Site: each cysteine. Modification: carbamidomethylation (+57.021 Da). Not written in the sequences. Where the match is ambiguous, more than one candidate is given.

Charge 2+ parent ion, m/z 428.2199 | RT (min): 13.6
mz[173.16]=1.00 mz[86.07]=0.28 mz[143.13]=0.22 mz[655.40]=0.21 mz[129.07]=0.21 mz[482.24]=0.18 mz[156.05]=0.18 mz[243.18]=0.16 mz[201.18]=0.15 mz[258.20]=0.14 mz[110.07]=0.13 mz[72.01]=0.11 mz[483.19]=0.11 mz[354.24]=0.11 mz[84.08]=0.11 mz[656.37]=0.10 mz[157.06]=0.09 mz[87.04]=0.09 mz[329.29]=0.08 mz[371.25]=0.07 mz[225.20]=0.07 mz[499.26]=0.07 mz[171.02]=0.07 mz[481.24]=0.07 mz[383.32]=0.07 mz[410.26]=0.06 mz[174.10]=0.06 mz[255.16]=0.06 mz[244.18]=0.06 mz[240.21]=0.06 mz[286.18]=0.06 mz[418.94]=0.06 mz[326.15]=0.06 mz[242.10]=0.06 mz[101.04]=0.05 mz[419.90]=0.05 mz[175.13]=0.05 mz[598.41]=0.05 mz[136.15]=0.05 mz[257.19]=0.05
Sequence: SLGVQQSH - 99%
Formula: C35H58N12O13; Calculated monoisotopic mass: 854.4246 Da; Mass error: +0.7 ppm; Explained intensity: 66%; Bond coverage: 6 of 7; Protein's organism: Toxoplasma gondii; Stretches of unproven order: S1-L2
Peaks accounted for: {"156.05": "y1+ +H", "243.18": "y2+ +S", "371.25": "y3+ +Q", "499.26": "y4+ +Q", "598.41": "y5+ +V", "655.40": "y6+ +G", "201.18": "b2+ +SL", "258.20": "b3+ +G", "225.20": "y2-H2O+", "354.24": "y3-NH3+", "481.24": "y4-H2O+", "482.24": "y4-NH3+", "240.21": "b3-H2O+", "173.16": "a2+", "329.29": "a4+", "72.01": "V immonium", "86.07": "L/I immonium", "110.07": "H immonium", "656.37": "y6+ M+1"}

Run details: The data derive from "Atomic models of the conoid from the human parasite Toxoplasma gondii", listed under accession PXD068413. The sample was taken from Toxoplasma gondii. The proteins had been digested by trypsin. The peptides were measured on Orbitrap Eclipse. Fragment tolerance: 0.5 m/z.